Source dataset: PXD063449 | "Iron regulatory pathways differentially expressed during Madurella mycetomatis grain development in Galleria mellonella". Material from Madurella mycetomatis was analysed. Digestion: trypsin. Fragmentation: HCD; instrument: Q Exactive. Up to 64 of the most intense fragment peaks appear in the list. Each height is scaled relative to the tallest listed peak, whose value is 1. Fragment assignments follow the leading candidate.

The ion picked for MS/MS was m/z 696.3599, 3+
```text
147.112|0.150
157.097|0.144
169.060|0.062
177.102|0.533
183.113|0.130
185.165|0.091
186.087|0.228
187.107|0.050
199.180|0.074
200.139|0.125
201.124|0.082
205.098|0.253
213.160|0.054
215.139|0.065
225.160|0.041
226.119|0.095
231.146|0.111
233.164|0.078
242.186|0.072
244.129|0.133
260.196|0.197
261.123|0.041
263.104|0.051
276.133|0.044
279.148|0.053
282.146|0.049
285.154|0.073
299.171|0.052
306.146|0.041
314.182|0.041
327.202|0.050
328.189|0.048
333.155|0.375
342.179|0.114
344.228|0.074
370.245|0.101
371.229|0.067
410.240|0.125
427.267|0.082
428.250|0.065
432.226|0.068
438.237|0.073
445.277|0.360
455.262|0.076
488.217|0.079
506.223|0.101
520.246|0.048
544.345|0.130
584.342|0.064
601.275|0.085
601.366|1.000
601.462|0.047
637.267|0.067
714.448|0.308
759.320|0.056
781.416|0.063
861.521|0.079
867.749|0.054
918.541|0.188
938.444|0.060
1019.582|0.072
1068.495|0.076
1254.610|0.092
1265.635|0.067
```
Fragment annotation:
- 147.112: y1+
- 260.196: y2+
- 445.277: y4+
- 544.345: y5+
- 601.366: y6+
- 714.448: y7+
- 861.521: y8+
- 918.541: y9+
- 1019.582: y10+
- 205.098: b2+
- 333.155: b3+
- 432.226: b4+
- 1068.495: b9+
- 242.186: y2-H2O+
- 370.245: y3-H2O+
- 371.229: y3-NH3+
- 427.267: y4-H2O+
- 428.250: y4-NH3+
- 584.342: y6-NH3+
- 177.102: a2+
- 157.097: internal GV
- 186.087: internal GQ
- 244.129: internal DK
- 263.104: internal FD
- 276.133: internal FQ
- 285.154: internal VGQ
- 299.171: internal GQL
- 306.146: internal TGF
- 327.202: internal IGVG
- 342.179: internal GVGQ
- 506.223: internal FDKD
Putative peptide: GFQVFDKDMTGFIGVGQLK
ID confidence: 99%
Formula: C96H147N23O27S
Monoisotopic mass: 2086.0557 Da
Precursor error: +1.0 ppm
Share of listed intensity explained: 69%
Cleavages seen: 12 of 18
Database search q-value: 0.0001
Organism: Madurella mycetomatis
Measured neutral mass: 2086.058 Da